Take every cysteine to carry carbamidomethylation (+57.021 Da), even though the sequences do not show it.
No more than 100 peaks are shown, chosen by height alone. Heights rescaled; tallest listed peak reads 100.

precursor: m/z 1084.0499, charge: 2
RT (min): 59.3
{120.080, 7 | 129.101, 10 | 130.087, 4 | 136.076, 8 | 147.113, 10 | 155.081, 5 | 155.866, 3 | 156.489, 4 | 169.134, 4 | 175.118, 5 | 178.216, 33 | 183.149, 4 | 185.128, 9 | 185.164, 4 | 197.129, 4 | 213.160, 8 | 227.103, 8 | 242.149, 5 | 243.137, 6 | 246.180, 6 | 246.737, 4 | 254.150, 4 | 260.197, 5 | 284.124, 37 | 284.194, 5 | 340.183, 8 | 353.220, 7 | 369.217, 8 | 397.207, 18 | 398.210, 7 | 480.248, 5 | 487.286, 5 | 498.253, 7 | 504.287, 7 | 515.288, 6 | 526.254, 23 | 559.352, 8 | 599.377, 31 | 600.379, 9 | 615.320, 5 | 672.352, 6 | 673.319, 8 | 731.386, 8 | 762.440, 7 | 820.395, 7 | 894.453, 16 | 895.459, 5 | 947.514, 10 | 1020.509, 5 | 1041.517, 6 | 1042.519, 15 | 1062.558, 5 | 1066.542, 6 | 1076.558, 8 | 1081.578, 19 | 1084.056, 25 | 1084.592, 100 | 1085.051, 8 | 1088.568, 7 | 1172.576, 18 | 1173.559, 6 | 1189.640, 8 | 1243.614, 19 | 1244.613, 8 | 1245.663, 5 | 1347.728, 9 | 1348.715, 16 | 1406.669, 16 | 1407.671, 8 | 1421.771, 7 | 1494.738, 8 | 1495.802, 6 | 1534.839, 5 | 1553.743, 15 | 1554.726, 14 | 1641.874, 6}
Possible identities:
- LAVGSSVFYAMFYGDLAEVK: good
Monoisotopic mass: 2166.0707 Da; Explained intensity: 26%; Backbone bonds with an ion: 13 of 19; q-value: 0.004; Peptide ends: one end was not made by the enzyme
Marked peaks:
* 120.080 = immonium F
* 129.101 = y1-H2O
* 130.087 = y1-NH3
* 136.076 = immonium Y
* 147.113 = y1
* 185.128 = b2
* 246.180 = y2
* 284.194 = b3
* 487.286 = a6
* 515.288 = b6
* 559.352 = y5
* 731.386 = y7
* 894.453 = y8
* 895.459 = y8 isotope
* 1041.517 = y9
* 1172.576 = y10
* 1243.614 = y11
* 1244.613 = y11 isotope
* 1406.669 = y12
* 1407.671 = y12 isotope
* 1553.743 = y13
* 1554.726 = y13 isotope

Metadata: Conditions of this sample: run type: standard; material: synthetic tryptic peptide pool. The instrument was Orbitrap Fusion ETD, and the fragmentation method was HCD. Material: synthetic peptides.